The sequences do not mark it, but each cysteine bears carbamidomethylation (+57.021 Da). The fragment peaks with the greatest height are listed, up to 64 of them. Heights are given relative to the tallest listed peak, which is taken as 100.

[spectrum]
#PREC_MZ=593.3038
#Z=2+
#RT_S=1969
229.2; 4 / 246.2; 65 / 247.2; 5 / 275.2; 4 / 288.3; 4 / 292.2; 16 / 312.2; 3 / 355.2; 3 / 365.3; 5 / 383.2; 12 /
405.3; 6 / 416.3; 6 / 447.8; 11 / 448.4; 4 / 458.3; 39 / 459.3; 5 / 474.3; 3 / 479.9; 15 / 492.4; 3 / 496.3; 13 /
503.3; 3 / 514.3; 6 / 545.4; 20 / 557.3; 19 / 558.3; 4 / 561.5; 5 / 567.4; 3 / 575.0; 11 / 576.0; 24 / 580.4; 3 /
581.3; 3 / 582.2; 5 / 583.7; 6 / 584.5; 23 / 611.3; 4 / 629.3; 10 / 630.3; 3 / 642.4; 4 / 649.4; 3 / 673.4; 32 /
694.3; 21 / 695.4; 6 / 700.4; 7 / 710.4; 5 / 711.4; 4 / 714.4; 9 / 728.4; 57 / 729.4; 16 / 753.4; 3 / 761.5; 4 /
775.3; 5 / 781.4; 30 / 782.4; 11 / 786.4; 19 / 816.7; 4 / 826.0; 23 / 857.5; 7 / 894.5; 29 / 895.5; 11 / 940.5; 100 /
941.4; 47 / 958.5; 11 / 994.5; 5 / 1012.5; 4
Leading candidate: YQLSHVPDAR
Match probability: 99%
Molecular formula: C52H80N16O16
Calculated mass: 1184.5938 Da
Mass error: -0.7 ppm
Bond coverage: 6 of 9
Protein: Rhodanese domain-containing protein (CHLRE_01g028950v5, A0A2K3E6L6)
Location: 65-74
Protein's organism: Chlamydomonas reinhardtii
Neutral mass: 1184.593 Da
Order taken from the database: Y1-Q2, P7-D8, A9-R10
Peak labels: 229.2 = y2-NH3, 246.2 = y2, 275.2 = b2-NH3, 292.2 = b2, 405.3 = b3, 447.8 = y8++, 458.3 = y4, 459.3 = y4 iso1, 474.3 = b4-H2O, 557.3 = y5, 558.3 = y5 iso1, 584.5 = p-H2O++, 611.3 = b5-H2O, 629.3 = b5, 630.3 = b5 iso1, 694.3 = y6, 695.4 = y6 iso1, 700.4 = a6, 710.4 = b6-H2O, 728.4 = b6, 729.4 = b6 iso1, 781.4 = y7, 782.4 = y7 iso1, 894.5 = y8, 895.5 = y8 iso1, 940.5 = b8, 941.4 = b8 iso1, 994.5 = b9-NH3

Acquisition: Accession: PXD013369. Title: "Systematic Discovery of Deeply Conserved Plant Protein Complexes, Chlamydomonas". Taxon: Chlamydomonas reinhardtii. Sample conditions: run type: fraction series; material: whole cells; fraction: 50. enzyme=trypsin. Method used for fragmentation: CID. Fragment tolerance: 0.5 m/z.